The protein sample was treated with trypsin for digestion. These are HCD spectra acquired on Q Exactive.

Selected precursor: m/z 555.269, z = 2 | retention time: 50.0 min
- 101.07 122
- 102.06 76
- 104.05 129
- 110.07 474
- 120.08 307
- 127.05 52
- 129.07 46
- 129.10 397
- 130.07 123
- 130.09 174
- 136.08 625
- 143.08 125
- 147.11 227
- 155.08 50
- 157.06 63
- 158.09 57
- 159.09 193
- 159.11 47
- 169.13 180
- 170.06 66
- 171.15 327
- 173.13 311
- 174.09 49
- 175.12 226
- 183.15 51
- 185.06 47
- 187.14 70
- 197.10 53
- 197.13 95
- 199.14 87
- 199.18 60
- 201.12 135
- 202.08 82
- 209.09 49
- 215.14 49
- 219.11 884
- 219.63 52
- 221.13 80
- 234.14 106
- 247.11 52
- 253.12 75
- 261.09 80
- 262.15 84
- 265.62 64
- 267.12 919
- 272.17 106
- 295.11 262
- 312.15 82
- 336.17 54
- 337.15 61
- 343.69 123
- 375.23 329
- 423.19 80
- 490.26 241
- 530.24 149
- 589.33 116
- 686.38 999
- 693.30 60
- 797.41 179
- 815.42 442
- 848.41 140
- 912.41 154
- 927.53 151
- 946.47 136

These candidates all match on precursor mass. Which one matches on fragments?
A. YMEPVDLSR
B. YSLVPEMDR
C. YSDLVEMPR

A fits best.

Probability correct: 0.99
Peak labels: E immonium at 102.06 | M immonium at 104.05 | Y immonium at 136.08 | y1-NH3 at 158.09 | internal PV-CO at 169.13 | internal LS-CO at 173.13 | y1 at 175.12 | internal PV at 197.13 | internal LS at 201.12 | internal ME at 261.09 | y2 at 262.15 | a2 at 267.12 | b2 at 295.11 | internal PVD at 312.15 | y6^2+ at 343.69 | y3 at 375.23 | y4 at 490.26 | y5 at 589.33 | y6 at 686.38 | y7-H2O at 797.41 | y7 at 815.42 | y8 at 946.47